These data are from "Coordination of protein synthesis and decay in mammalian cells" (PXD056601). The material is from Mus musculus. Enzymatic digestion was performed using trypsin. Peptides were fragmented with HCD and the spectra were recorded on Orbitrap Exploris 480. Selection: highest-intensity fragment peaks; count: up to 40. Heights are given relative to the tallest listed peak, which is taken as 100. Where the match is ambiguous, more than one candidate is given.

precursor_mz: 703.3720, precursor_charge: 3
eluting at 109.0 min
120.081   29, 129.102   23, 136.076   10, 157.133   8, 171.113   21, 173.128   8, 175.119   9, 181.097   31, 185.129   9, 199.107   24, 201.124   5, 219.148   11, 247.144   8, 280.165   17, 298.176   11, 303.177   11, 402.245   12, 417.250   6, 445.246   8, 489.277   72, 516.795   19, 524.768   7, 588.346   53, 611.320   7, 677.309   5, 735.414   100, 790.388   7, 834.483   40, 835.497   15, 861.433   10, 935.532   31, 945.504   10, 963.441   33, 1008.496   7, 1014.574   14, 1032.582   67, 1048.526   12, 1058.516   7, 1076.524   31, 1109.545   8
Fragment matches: y1 (175.12), y3 (303.18), y4 (402.25), y5 (489.28), y6 (588.35), y7 (735.41), y8 (834.48), y9 (935.53), y10 (1032.58), y10++ (516.80), b9 (963.44), b10 (1076.52), y10-H2O (1014.57), b10-H2O (1058.52), a10 (1048.53), int. GI (171.11), int. TV-CO (173.13), int. PT-H2O (181.10), int. PT (199.11), int. TV (201.12), int. VF-CO (219.15), int. VF (247.14), int. PTV-H2O (280.17), int. PTV (298.18), int. PTVF (445.25), immonium F (120.08), immonium Y (136.08)
Suggested sequence: IKAEYEGDGIPTVFVSVAGR
Match confidence: almost certain
Mods: none; Chemical formula: C95H150N24O30; Calculated monoisotopic mass: 2107.0950 Da; Error: -0.4 ppm; Share of listed intensity explained: 85%; Bond coverage: 10 of 19; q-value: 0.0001; Precursor neutral mass: 2107.094 Da